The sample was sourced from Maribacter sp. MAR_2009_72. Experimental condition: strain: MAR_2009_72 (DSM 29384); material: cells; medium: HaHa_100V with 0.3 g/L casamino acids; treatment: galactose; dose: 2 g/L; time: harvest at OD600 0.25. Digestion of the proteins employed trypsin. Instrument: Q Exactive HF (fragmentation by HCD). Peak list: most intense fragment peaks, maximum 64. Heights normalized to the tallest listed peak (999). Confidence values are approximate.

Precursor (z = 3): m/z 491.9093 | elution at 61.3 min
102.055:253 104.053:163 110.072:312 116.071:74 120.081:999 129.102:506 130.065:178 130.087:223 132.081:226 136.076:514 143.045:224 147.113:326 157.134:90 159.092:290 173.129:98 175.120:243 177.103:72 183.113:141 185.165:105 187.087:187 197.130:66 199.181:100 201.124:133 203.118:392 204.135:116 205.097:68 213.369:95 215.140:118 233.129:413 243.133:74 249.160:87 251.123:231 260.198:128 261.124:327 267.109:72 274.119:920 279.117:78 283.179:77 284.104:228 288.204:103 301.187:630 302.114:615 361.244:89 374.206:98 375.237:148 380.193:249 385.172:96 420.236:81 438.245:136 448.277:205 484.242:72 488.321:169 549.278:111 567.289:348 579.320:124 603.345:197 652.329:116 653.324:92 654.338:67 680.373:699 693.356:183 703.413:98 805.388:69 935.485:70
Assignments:
147.113 → y1
260.198 → y2
361.244 → y3
448.277 → y4
579.320 → y5
693.356 → y6
935.485 → y8
279.117 → b2
652.329 → b5
129.102 → y1-H2O
130.087 → y1-NH3
805.388 → y7-NH3
251.123 → a2
374.206 → internal-PYL
102.055 → immonium E
104.053 → immonium M
120.081 → immonium F
136.076 → immonium Y
ID: FMPYLENMSTLK, 0.99
Chemical formula: C67H104N14O19S2
Calculated monoisotopic mass: 1472.7044 Da
Explained intensity: 32%
Bond coverage: 9 of 11
Measured neutral mass: 1472.706 Da